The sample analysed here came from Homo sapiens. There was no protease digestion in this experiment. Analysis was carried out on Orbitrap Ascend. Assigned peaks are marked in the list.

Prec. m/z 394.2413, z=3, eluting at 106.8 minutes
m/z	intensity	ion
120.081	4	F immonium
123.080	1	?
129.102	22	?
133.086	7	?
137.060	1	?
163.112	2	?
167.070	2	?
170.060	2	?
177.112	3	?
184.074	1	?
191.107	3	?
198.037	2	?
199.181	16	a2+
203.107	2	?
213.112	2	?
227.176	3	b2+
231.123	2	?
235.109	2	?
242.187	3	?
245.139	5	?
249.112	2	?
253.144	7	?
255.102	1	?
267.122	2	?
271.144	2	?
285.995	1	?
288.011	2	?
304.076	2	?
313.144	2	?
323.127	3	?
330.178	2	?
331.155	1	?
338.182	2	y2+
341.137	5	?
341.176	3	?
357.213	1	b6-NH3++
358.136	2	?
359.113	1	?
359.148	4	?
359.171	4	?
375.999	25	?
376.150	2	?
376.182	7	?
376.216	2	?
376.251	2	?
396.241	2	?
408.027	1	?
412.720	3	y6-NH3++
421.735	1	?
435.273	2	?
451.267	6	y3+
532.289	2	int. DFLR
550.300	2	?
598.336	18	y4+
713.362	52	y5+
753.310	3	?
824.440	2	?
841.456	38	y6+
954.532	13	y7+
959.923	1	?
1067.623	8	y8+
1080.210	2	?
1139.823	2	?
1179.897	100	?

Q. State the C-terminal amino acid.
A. Tyrosine (Y).

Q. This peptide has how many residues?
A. 9 amino acid residues.

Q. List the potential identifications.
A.
1. LLLKDFLRY 99%

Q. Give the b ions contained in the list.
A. b2.

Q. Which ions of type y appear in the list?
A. y2, y3, y4, y5, y6, y7 and y8.

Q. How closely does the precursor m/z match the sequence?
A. Taking 394.2411 as the calculated m/z, the error equals +0.4 ppm.

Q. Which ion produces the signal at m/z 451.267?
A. m/z 451.267 is labelled y3+, which refers to the last 3 residues (LRY), charge 1+.